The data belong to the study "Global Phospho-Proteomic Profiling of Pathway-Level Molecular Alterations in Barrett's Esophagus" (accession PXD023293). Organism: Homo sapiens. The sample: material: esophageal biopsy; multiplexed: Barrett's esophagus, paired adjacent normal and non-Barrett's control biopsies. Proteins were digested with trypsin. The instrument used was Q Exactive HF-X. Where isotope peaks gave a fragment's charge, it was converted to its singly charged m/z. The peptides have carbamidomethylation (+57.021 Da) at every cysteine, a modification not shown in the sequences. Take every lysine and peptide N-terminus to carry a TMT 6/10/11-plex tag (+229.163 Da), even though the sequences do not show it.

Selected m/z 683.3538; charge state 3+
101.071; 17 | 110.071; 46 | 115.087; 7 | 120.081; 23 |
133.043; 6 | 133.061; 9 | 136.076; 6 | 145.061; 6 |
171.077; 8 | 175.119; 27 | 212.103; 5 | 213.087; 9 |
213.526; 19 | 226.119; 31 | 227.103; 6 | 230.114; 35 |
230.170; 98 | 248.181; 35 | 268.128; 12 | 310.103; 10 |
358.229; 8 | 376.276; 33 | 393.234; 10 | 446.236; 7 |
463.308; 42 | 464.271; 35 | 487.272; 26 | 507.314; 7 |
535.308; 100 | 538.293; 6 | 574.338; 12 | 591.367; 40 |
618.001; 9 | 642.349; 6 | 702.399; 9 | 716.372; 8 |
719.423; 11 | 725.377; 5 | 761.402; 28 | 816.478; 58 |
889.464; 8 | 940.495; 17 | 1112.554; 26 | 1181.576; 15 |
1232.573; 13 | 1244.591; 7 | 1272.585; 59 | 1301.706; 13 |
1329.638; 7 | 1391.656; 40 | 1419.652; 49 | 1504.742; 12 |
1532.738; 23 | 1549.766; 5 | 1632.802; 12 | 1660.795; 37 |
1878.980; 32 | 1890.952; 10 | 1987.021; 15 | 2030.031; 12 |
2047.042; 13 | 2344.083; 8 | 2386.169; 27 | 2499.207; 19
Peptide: YAAPEQNNDPQQSK
Chance of being right: 99%
Modifications: only the fixed ones
Formula: C82[13C]8H140N22[15N]2O30
Theoretical neutral mass: 2047.0376 Da
Precursor error: +0.9 ppm
Share of listed intensity explained: 39%
Cleavages seen: 10 of 13
Precursor neutral mass: 2047.040 Da
Order taken from the database: P4-E5, N7-D9
Ions assigned: {"535.31": "b3", "230.17": "whole tag", "816.48": "y5", "463.31": "y2", "591.37": "y3", "464.27": "b2", "376.28": "y1", "761.40": "b5", "101.07": "imm. Q", "1232.57": "b9", "574.34": "y3-NH3", "719.42": "y4", "393.23": "b1", "702.40": "y4-NH3", "889.46": "b6", "507.31": "a3", "1329.64": "b10", "136.08": "imm. Y"}